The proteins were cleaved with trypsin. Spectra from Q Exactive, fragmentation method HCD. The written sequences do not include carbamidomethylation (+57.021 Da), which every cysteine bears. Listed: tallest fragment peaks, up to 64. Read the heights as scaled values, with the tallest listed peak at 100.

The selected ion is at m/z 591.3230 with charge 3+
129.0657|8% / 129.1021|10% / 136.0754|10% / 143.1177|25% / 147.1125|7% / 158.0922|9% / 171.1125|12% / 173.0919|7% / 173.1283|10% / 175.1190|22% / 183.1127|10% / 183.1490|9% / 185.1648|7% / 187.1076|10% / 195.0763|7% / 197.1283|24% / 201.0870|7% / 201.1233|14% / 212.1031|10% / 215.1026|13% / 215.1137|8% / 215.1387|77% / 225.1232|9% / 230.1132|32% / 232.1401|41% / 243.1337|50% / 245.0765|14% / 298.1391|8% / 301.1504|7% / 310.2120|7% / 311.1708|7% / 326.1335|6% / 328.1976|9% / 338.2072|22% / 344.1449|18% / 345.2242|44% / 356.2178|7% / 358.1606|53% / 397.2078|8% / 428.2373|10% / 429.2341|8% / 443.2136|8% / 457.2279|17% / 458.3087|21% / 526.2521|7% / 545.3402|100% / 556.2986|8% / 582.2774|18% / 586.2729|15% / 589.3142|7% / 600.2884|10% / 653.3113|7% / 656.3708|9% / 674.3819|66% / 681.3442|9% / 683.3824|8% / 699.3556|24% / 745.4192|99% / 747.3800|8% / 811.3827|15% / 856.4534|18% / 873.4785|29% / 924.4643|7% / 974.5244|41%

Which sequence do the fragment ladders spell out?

Precursor m/z 591.3230, charge 3+, neutral mass 1770.947 Da.

y ladder from the C-terminus, baseline water + proton = 19.018:
y1 175.1190: +156.1012 = R
y2 232.1401: +57.0211 = G
y3 345.2242: +113.0841 = L/I
y4 458.3087: +113.0845 = L/I
y5 545.3402: +87.0315 = S
y6 674.3819: +129.0417 = E
y7 745.4192: +71.0373 = A
y8 873.4785: +128.0593 = Q
y9 974.5244: +101.0459 = T
Final y -> MH+: 797.43 = a stretch that the mass alone does not identify

b ions in order from the N-terminus, measured from a proton (1.007):
b2 243.1337: +242.1264 = a gap consistent with E + L/I, or K + N
b3 356.2178: +113.0841 = L/I
b5 600.2884: +244.0706 = a gap consistent with D + E, or M(+15.99) + P
b6 699.3556: +99.0672 = V

The complement of y 974.5244 lies 99.08 from b 699.3556: V

Result: (242.1264 Da)L(244.0706 Da)VVTQAESLLGR, incomplete where a mass is shown. Any L could be I.

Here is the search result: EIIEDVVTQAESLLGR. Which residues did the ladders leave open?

242.1264 = EI (calculated 242.127)
244.0706 = ED (calculated 244.070)
Total: 1770.936 Da calculated, 1770.947 Da from the precursor.

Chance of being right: 99%
Annotated peaks:
  545.3402 y5
  745.4192 y7
  215.1387 a2
  674.3819 y6
  358.1606 internal IED
  243.1337 b2
  345.2242 y3
  974.5244 y9
  232.1401 y2
  230.1132 internal TQ
  873.4785 y8
  143.1177 internal LG-CO
  699.3556 b6
  338.2072 b3-H2O
  175.1190 y1
  458.3087 y4
  856.4534 y8-NH3
  344.1449 internal EDV
  582.2774 b5-H2O
  457.2279 internal IEDV
  245.0765 internal ED
  201.1233 internal VT
  215.1026 internal DV
  171.1125 internal LG
  187.1076 internal DV-CO
  183.1127 internal VT-H2O
  600.2884 b5
  212.1031 internal TQ-H2O
  173.1283 internal VT-CO
  428.2373 y8-H2O^2
  328.1976 y3-NH3
  656.3708 y6-H2O
  158.0922 y1-NH3
  225.1232 b2-H2O
  681.3442 b6-H2O
  215.1137 y2-NH3
  443.2136 internal EDVV
  201.0870 internal AE
  356.2178 b3
  173.0919 internal AE-CO
  301.1504 internal TQA
  326.1335 internal EDV-H2O